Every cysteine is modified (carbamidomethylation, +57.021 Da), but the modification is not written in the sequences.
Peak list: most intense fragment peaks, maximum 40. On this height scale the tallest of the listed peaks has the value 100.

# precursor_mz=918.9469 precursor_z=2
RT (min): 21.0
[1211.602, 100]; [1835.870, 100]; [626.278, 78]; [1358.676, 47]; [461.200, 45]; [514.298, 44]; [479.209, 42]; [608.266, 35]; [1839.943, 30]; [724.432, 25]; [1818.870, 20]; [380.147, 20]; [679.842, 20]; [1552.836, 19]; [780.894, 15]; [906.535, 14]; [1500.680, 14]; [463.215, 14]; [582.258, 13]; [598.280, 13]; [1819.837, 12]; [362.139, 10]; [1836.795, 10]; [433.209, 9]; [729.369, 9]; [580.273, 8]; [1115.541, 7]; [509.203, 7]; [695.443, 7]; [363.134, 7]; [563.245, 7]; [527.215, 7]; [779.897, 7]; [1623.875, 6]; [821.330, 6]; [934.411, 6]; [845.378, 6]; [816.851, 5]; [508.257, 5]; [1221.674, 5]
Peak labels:
* 362.139 = b3-H2O
* 380.147 = b3
* 461.200 = b4-H2O
* 479.209 = b4
* 514.298 = y4
* 598.280 = a5
* 608.266 = b5-H2O
* 626.278 = b5
* 679.842 = y11²⁺
* 724.432 = y6
* 729.369 = y12²⁺
* 779.897 = y13²⁺
* 1211.602 = y10
* 1358.676 = y11
Proposed peptide: DYTVFPENM(ox)PLPELR
Estimated probability: 90%
Modifications: oxidation on M9
Formula: C83H125N19O26S
Share of listed intensity explained: 58%
Bonds covered: 6 of 14
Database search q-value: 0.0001
Taxon: Akkermansia muciniphila
Measured neutral mass: 1835.879 Da

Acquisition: This one is from Akkermansia muciniphila ATCC BAA-835. Conditions of this sample: strain: ATCC BAA-835; treatment: monoculture; medium: BHI base medium; material: cell pellet; time: 24 h. The sample was digested using trypsin. Spectra were acquired on timsTOF Pro.